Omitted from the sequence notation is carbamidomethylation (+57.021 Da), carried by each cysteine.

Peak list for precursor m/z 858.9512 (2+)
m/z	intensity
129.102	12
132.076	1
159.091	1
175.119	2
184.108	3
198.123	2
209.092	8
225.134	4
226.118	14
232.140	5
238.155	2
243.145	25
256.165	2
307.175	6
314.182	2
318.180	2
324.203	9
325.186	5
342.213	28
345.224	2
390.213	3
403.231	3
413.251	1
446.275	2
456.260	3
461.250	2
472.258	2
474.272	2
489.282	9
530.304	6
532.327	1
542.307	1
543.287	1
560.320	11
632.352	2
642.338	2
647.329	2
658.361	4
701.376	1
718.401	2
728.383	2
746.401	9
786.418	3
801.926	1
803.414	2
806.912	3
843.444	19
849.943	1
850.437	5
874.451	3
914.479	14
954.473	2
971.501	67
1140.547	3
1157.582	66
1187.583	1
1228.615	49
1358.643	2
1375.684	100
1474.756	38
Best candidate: NKVFAWGAGQQGQLGR, probability 99%
Calculated mass: 1715.8856 Da
Backbone bonds with an ion: 14 of 15
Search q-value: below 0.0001
Residues the ladder does not order: G12-Q13
Ions assigned: 1375.684: y13+, 971.501: y10+, 1157.582: y11+, 1228.615: y12+, 1474.756: y14+, 342.213: b3+, 243.145: b2+, 843.444: y8+, 914.479: y9+, 226.118: b2-NH3+, 560.320: b5+, 489.282: b4+, 324.203: b3-H2O+, 746.401: b6+, 530.304: y5+, 850.437: p-NH3++, 325.186: b3-NH3+, 232.140: y2+, 658.361: y6+, 225.134: b2-H2O+, 786.418: y7+, 874.451: b8+, 1140.547: y11-NH3+, 456.260: y4-NH3+, 1358.643: y13-NH3+, 954.473: y10-NH3+, 803.414: b7+, 345.224: y3+, 728.383: b6-H2O+, 472.258: b4-NH3+, 318.180: VFA internal, 718.401: a6+, 175.119: y1+, 446.275: KVFA internal, 159.091: imm W, 543.287: b5-NH3+, 801.926: y15++, 532.327: a5+, 1187.583: b11+, 542.307: b5-H2O+, 849.943: p-H2O++

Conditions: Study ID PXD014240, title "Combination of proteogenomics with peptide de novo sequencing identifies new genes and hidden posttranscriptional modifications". The sample analysed here came from Sordaria macrospora. Sample details: strain: R19027 (wild type); genotype: wild type; genome: PRJNA391581; material: mycelium; time: 7 days; medium: BMM liquid medium; method: trypsin digestion, pH 8. Proteolysis: trypsin.